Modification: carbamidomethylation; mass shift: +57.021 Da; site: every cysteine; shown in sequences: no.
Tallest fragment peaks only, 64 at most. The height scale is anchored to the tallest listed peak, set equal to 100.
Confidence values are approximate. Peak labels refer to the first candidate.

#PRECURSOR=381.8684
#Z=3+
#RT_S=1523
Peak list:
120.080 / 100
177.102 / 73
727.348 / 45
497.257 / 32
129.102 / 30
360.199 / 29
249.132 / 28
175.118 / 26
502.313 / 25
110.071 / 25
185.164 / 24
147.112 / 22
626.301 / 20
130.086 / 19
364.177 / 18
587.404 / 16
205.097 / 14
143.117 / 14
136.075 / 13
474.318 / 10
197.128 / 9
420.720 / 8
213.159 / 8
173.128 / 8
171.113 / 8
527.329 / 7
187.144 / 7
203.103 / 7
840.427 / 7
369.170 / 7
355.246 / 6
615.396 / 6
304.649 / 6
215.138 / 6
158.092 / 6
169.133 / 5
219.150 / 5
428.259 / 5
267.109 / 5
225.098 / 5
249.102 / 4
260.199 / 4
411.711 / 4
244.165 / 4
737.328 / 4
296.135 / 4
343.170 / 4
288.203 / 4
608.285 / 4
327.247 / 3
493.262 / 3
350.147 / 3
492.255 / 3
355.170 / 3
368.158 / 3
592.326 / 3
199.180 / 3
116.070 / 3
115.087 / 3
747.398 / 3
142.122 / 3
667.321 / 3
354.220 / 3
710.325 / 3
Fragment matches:
- 175.118: y1
- 360.199: y3
- 497.257: y4
- 249.132: y4^2
- 626.301: y5
- 727.348: y6
- 364.177: y6^2
- 840.427: y7
- 420.720: y7^2
- 205.097: b2
- 158.092: y1-NH3
- 343.170: y3-NH3
- 608.285: y5-H2O
- 304.649: y5-H2O^2
- 710.325: y6-NH3
- 355.170: y6-H2O^2
- 411.711: y7-H2O^2
- 177.102: a2
- 185.164: internal VL-CO
- 187.144: internal LT-CO
- 197.128: internal LT-H2O
- 213.159: internal VL
- 215.138: internal LT
- 267.109: internal EH
- 350.147: internal TEH-H2O
- 368.158: internal TEH
- 110.071: imm(H)
- 120.080: imm(F)
Sequences that fit: {"GFVLTEHGQR": "99%"}
Mods: none; Calculated mass: 1142.5833 Da; Precursor mass error: +0.1 ppm; Cleavages seen: 7 of 9; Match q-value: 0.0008

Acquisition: Conditions of this sample: organism: Dichocoenia stokesii; material: coral nubbin (tissue with skeleton). Peptides were produced with trypsin as the protease. Tandem mass spectra were obtained on Orbitrap Fusion Lumos.